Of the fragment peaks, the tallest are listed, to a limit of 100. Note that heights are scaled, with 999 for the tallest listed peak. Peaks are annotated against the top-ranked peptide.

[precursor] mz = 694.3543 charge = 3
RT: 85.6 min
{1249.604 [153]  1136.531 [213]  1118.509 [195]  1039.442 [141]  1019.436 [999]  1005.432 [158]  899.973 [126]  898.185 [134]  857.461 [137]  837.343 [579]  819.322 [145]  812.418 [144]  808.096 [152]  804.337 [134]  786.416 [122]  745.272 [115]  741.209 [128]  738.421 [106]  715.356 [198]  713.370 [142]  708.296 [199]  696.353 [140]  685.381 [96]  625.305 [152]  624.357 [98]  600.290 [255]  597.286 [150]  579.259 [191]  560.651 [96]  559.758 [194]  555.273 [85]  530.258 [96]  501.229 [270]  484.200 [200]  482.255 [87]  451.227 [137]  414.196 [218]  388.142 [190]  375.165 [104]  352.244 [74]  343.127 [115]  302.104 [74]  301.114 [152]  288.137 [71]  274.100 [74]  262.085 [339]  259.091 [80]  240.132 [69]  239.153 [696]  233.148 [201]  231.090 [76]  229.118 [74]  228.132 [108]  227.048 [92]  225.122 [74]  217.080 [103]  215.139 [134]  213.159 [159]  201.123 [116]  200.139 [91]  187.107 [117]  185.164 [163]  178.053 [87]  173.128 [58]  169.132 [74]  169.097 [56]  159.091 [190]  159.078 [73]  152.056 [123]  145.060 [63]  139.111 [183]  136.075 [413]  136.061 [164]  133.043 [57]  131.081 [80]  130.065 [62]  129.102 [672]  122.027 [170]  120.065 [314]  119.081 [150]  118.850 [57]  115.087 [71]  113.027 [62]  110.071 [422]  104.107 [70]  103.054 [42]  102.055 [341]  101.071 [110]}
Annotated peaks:
- y1-H2O, 102.055
- y1, 120.065
- imm(C(cam)), 133.043
- y2-H2O, 215.139
- y2, 233.148
- b2, 262.085
- int GEN, 301.114
- b3, 375.165
- int SGEN, 388.142
- int GENL, 414.196
- b5, 579.259
- b6, 708.296
- y7-H2O, 715.356
- b7-H2O, 819.322
- b7, 837.343
- b9-H2O, 1019.436
- b10-H2O, 1118.509
- b10, 1136.531
- b11, 1249.604
Candidate peptides:
1) TC(cam)LGFEELSVLVSGENLLT (firm)
Calculated monoisotopic mass: 2080.0398 Da | Error: +0.6 ppm | Bonds covered: 9 of 18 | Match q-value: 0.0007 | Source protein: Gamma-glutamyl hydrolase (Ggh, Q9Z0L8) | Neutral mass: 2080.041 Da | Residues whose order the peaks leave open: T1-C2, G4-F5, L8-V10, V12-L17

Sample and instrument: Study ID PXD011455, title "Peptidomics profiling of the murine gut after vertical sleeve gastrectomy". The material is from Mus musculus. Sample details: extract: 80% acetonitrile supernatant, HLB solid phase extraction, reduced and alkylated peptides. No protease was added before measurement. The measurements were made on Q Exactive.